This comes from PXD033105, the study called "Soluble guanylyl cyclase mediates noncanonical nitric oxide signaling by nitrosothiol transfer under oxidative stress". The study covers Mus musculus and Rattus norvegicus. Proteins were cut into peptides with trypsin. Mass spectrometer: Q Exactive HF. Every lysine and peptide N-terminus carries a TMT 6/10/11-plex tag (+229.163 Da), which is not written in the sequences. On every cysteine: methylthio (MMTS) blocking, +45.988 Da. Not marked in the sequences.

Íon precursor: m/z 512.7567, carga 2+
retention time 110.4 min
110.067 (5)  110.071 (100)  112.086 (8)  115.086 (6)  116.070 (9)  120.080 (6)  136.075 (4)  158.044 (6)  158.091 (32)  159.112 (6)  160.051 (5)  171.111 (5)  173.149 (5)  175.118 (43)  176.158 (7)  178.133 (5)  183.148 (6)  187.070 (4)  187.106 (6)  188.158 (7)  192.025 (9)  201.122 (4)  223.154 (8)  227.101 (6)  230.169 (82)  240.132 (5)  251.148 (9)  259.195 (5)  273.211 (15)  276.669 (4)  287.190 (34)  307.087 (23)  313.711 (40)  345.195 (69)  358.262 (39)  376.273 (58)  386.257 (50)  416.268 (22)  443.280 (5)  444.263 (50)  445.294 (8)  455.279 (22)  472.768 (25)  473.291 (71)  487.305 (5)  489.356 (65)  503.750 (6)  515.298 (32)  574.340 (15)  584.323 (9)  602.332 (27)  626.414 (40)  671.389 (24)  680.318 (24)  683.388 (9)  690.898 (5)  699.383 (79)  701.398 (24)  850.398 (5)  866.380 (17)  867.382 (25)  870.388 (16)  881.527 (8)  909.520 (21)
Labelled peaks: 175.12 = y1; 680.32 = y6; 345.20 = b1; 444.26 = b2; 515.30 = b3; 602.33 = b4; 701.40 = b5; 850.40 = b6; 158.09 = y1-NH3; 307.09 = y2-NH3; 584.32 = b4-H2O; 683.39 = b5-H2O; 416.27 = a2; 487.31 = a3; 574.34 = a4; 503.75 = precursor-H2O++; 112.09 = Imm-R-NH3; 230.17 = whole tag
Peptide matches:
1) DVASVCR: very strong
Mods: only the fixed ones; Molecular formula: C38[13C]4H74N11[15N]O13S2; Theoretical neutral mass: 1023.5044 Da; Mass error: -5.4 ppm; Bonds covered: 6 of 6; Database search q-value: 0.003
Probably mixed in: GVSPEPIHLK [z=3] - 376.27 = y1; 386.26 = b2; 473.29 = b3; 489.36 = y2; 626.41 = y3; 699.38 = b5; 909.52 = b7